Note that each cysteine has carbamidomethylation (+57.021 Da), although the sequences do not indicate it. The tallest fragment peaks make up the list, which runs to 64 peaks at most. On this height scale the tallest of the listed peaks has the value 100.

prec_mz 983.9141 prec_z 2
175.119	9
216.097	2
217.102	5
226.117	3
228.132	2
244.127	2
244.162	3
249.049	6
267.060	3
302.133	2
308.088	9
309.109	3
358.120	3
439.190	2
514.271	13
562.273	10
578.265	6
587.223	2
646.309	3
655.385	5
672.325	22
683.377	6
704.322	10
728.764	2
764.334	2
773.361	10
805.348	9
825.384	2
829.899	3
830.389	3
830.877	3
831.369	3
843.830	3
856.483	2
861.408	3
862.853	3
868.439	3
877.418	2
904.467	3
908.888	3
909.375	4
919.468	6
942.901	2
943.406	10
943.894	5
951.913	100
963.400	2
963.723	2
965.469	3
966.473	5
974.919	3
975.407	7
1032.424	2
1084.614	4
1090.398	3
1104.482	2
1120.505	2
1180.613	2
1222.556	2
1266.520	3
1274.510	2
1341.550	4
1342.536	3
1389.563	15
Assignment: [+42.0106]-AEDSDMRNELADM[+15.9949]QQR (confident, 99%)
Calculated mass: 1965.8157 Da | Error: -1.0 ppm | Share of listed intensity explained: 55% | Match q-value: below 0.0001 | Taxon: Danio rerio | Precursor neutral mass: 1965.814 Da
Interpreted peaks: 175.119: y1; 358.120: b3; 514.271: y4-CH4SO; 578.265: y4; 672.325: y11-CH4SO^2+; 704.322: y11^2+; 764.334: y6; 805.348: y13^2+; 862.853: y14^2+; 877.418: y7; 951.913: prec-CH4SO^2+; 974.919: prec-H2O^2+; 975.407: prec-NH3^2+; 1090.398: b9; 1120.505: y9; 1274.510: b11; 1389.563: b12

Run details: The material is from Danio rerio. Cleavage enzyme: trypsin. Spectra were acquired on Q Exactive.